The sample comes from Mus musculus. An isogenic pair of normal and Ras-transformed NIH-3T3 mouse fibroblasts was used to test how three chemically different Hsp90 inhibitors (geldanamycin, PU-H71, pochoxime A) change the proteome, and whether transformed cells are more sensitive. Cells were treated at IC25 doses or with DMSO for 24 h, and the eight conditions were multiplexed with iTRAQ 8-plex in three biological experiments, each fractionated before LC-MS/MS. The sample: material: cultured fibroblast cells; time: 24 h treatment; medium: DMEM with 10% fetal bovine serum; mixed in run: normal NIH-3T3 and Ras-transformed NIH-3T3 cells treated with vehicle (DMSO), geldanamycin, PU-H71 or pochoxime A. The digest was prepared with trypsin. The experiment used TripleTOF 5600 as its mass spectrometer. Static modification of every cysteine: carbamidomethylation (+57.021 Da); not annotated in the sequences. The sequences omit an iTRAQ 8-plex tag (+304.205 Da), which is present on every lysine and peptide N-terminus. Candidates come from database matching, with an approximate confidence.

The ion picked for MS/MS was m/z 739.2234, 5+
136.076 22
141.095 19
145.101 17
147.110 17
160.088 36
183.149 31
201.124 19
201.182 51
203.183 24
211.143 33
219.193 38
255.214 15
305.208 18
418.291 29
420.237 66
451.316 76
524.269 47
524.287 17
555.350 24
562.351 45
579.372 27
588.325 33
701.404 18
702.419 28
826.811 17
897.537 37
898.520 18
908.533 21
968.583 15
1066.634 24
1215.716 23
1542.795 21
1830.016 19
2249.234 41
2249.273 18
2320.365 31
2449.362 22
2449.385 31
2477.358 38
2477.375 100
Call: DLPRPSEVNETILRPLNVEPPLTDLQK - high, 90%
PTMs: only the fixed ones | Elemental formula: C150[13C]14H275N43[15N]2O50 | Calculated monoisotopic mass: 3691.0770 Da | Intensity explained: 43% | Cleavages seen: 7 of 26 | Taxon: Mus musculus | Observed mass: 3691.081 Da
Annotated peaks:
m/z 420.24: b1
m/z 451.32: y1
m/z 524.27: int. PPLTD
m/z 562.35: y2-NH3
m/z 579.37: y2
m/z 908.53: y5
m/z 1066.63: y16-H2O^2
m/z 1215.72: y8
m/z 1542.80: b11
m/z 2249.27: b17
m/z 2449.36: a19
m/z 2477.36: b19
m/z 2477.38: y19-NH3